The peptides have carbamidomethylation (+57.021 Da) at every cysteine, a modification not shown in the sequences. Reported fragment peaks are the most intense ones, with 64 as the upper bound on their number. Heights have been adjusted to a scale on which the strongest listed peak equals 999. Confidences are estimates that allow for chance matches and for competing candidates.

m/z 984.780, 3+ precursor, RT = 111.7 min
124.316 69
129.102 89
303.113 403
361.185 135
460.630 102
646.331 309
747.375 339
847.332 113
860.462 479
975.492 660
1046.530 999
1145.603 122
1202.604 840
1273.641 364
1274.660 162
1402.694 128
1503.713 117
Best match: CAAPNEGFCSAGVQTEAGVADLTWVGER
Posterior probability: 90%
Monoisotopic mass: 2951.3178 Da | Explained intensity: 90% | Source protein: Methylosome protein WDR77 (WDR77, Q9BQA1) | Residues: 65-92 | Species: Homo sapiens | Precursor neutral mass: 2951.318 Da | Peptide ends: one end was not made by the enzyme | Order not shown by the fragments: C1-A3, P4-F8, C9-T15, W24-V25, G26-R28
Labelled peaks:
124.316 69 ?
129.102 89 ?
303.113 403 b3
361.185 135 y3
460.630 102 ?
646.331 309 y5
747.375 339 y6
847.332 113 b8
860.462 479 y7
975.492 660 y8
1046.530 999 y9
1145.603 122 y10
1202.604 840 y11
1273.641 364 y12
1274.660 162 ?
1402.694 128 y13
1503.713 117 ?

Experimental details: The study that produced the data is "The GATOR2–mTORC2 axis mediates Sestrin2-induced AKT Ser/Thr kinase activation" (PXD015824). The sample was obtained from Homo sapiens. Conditions of this sample: strain: HepG2; material: cell lysate; extract: anti-Flag pull-down; time: 24 h after adenovirus. The protease here was trypsin. Setup: Orbitrap Fusion, HCD.